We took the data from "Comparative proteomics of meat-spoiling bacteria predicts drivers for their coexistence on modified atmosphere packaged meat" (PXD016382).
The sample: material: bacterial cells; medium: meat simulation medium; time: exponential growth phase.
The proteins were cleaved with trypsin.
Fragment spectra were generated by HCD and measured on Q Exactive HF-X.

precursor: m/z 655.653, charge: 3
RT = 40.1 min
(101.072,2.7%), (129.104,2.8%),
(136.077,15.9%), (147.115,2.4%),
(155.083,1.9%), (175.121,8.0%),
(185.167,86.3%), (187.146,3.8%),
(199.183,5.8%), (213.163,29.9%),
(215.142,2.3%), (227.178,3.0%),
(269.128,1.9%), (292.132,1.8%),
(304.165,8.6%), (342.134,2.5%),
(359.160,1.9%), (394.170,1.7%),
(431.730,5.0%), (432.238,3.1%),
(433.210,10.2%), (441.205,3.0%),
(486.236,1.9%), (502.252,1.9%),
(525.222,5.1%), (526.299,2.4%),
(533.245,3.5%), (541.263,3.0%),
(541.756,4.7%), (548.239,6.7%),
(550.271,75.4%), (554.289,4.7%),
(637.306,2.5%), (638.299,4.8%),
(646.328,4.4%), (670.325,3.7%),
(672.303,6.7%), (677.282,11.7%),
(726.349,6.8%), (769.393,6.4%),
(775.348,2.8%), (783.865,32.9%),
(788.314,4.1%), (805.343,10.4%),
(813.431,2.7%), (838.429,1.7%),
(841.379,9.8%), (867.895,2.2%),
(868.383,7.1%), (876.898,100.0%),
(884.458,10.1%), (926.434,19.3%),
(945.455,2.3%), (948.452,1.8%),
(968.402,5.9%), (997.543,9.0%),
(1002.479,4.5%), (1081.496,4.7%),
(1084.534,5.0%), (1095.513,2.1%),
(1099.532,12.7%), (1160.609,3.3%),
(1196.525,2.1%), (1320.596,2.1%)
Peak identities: y1 (175.121), y2 (304.165), y3 (433.210), y4 (548.239), y5 (677.282), y6 (805.343), y7 (968.402), y8 (1081.496), y9 (1196.525), y11(2+) (726.349), y12(2+) (783.865), y13(2+) (841.379), y14(2+) (876.898), y15(2+) (926.434), b2 (213.163), b8 (884.458), b9 (997.543), b10 (1160.609), y6-17 (788.314), y6-18(2+) (394.170), y12-17(2+) (775.348), y14-18(2+) (867.895), y14-17(2+) (868.383), a2 (185.167), internal-YQ (292.132), internal-DDRV (486.236), immonium Q (101.072), immonium Y (136.077)
Sequence: LVADDRVDIYQEDEER, probability 99%
Molecular formula: C82H129N23O33; Calculated monoisotopic mass: 1963.9123 Da; Matched intensity: 67%; Bond coverage: 14 of 15; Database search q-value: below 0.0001; Source protein: HPr kinase/phosphorylase (hprK, A0AB35FYP4); Residues: 176-191; Species: Leuconostoc gelidum; Observed mass: 1963.937 Da; Order not fixed by the main ion series: R6-V7